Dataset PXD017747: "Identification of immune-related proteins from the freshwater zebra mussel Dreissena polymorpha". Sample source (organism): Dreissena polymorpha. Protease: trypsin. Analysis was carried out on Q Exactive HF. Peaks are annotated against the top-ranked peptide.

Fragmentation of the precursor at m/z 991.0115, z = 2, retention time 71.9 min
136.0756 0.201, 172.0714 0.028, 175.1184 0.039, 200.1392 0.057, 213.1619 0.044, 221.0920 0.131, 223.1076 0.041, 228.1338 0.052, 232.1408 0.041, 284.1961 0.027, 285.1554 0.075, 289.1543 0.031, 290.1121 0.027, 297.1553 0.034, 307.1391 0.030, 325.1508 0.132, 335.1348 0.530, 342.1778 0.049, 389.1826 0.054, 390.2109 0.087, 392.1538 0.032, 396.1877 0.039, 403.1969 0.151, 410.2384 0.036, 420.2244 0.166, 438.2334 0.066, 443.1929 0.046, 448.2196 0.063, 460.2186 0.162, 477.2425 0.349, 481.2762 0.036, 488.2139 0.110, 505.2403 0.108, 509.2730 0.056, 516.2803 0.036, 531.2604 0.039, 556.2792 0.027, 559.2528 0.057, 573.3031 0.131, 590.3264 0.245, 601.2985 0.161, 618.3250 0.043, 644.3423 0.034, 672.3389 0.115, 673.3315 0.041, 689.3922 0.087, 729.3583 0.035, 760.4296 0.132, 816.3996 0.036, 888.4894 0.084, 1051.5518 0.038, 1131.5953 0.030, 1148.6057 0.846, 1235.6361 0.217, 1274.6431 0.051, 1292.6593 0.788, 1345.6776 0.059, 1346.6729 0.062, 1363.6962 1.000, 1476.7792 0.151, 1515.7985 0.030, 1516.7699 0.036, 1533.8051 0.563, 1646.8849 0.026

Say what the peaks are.
y1 +R (175.12); y2 +G (232.14); y4 +GT (390.21); y5 +S (477.24); y6 +I (590.33); y7 +V (689.39); y8 +A (760.43); y9 +Q (888.49); y10 +Y (1051.55); y11 +P (1148.61); y12 +S (1235.64); y13 +G (1292.66); y14 +A (1363.70); y15 +I (1476.78); y16 +G (1533.81); y17 +I (1646.88); b2 +YG (221.09); b3 +N (335.13); b4 +I (448.22); b5 +G (505.24); b6 +I (618.33); y5-NH3 (460.22); y6-NH3 (573.30); y13-H2O (1274.64); y14-H2O (1345.68); y14-NH3 (1346.67); y16-H2O (1515.80); y16-NH3 (1516.77); b5-NH3 (488.21); b6-NH3 (601.30); b7-NH3 (672.34); b8-NH3 (729.36); a3 (307.14); a4 (420.22); int GN (172.07); int NI-CO (200.14); int VI (213.16); int NI (228.13); int IGI (284.20); int GNI (285.16); int GNIG (342.18); int PYQ (389.18); immonium Y (136.08)

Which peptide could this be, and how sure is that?
YGNIGIAGSPYQAVISGTGR, 0.99